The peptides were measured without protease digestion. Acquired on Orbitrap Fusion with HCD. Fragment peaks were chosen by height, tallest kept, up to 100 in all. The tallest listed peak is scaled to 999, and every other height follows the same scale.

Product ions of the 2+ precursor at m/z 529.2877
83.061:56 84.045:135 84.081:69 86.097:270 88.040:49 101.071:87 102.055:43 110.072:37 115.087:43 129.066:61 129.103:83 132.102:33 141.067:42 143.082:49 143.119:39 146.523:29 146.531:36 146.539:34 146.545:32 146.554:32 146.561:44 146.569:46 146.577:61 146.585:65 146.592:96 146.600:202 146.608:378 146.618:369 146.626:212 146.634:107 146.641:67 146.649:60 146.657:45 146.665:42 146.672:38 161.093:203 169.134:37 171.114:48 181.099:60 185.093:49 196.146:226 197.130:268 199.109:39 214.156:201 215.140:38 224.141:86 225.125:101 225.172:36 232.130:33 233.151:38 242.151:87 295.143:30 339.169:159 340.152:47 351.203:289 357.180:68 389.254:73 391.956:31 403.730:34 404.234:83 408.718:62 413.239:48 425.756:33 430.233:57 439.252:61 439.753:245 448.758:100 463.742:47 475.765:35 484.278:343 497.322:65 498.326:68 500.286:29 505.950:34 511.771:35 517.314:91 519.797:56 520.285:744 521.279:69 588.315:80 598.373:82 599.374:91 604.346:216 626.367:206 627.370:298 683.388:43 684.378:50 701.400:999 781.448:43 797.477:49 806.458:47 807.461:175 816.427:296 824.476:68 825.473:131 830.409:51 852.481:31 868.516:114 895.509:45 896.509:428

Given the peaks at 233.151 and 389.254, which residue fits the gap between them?
The distance between the peaks is 156.103, which fits the residue mass of arginine (R), 156.101.

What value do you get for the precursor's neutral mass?
Subtract 1.00728 from the m/z and multiply the result by 2: 1056.561 Da.

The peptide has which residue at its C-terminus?
It is leucine or isoleucine (L/I).

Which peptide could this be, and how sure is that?
QLDPSQRTL (confidence 99%)

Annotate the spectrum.
mz,ion
132.10,y1
233.15,y2
389.25,y3
517.31,y4
604.35,y5
701.40,y6
351.20,y6++
816.43,y7
408.72,y7++
242.15,b2
357.18,b3
463.74,b8++
215.14,y2-H2O
500.29,y4-NH3
683.39,y6-H2O
684.38,y6-NH3
224.14,b2-H2O
225.13,b2-NH3
339.17,b3-H2O
340.15,b3-NH3
101.07,a1
214.16,a2
520.29,precursor-H2O++
84.05,immonium Q-NH3
86.10,immonium L/I
88.04,immonium D
Further peaks fit a co-eluting peptide: RIINEPTAAA, 2+, precursor 528.30. Ions: y2 161.09, y3 232.13, y5 430.23, b4 497.32, b5 626.37, b8 895.51